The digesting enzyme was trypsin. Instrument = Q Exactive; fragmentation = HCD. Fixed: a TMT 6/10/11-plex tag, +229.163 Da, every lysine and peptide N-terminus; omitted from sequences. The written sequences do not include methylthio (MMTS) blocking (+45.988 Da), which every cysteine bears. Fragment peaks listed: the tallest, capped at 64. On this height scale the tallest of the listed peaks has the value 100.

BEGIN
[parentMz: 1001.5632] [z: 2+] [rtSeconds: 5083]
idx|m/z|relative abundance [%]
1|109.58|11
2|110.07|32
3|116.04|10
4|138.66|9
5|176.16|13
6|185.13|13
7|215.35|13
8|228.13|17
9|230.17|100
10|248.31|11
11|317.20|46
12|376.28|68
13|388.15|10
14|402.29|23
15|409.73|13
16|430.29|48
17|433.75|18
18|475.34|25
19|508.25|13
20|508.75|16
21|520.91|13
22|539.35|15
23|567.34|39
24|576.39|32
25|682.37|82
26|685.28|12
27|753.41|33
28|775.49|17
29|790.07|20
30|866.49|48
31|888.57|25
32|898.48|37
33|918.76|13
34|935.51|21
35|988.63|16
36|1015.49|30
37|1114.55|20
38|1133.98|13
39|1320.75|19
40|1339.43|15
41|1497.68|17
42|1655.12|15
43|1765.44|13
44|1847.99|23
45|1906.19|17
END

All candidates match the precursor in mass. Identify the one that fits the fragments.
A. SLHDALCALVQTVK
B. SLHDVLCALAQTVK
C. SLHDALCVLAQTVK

The answer is C.

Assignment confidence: near certain
Ion assignments: imm(H) at 110.07 | internal AL at 185.13 | intact tag at 230.17 | b1 at 317.20 | y1 at 376.28 | a2 at 402.29 | b2 at 430.29 | y2 at 475.34 | a3 at 539.35 | b3 at 567.34 | y3 at 576.39 | b4 at 682.37 | b5 at 753.41 | y5 at 775.49 | b6 at 866.49 | y6 at 888.57 | b7 at 1015.49 | b8 at 1114.55 | y10 at 1320.75